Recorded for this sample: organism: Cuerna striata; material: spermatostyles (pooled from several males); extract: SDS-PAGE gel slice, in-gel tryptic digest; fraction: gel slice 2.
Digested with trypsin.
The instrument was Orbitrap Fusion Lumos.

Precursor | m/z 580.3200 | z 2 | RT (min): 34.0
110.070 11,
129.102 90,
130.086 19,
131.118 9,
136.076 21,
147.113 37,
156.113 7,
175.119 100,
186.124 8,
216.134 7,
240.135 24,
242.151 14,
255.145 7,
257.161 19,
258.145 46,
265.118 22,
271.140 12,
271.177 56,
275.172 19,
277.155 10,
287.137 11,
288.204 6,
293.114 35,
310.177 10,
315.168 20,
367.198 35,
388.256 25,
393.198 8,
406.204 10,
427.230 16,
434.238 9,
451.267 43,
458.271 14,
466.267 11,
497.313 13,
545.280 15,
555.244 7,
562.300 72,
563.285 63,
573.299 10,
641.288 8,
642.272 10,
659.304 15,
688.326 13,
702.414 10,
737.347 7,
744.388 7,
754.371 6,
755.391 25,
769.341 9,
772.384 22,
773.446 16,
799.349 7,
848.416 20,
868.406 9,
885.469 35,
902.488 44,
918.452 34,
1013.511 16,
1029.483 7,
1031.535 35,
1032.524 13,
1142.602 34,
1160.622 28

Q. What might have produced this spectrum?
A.
- KEEANSLLQK (confidence 0.99)

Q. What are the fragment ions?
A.
129.102 y1-H2O
130.086 y1-NH3
147.113 y1
240.135 b2-H2O
257.161 y2-H2O
258.145 b2
275.172 y2
315.168 NSL internal
388.256 y3
555.244 b5-NH3
641.288 b6-H2O
642.272 b6-NH3
659.304 b6
702.414 y6
744.388 a7
754.371 b7-H2O
772.384 b7
773.446 y7
885.469 b8
902.488 y8
1031.535 y9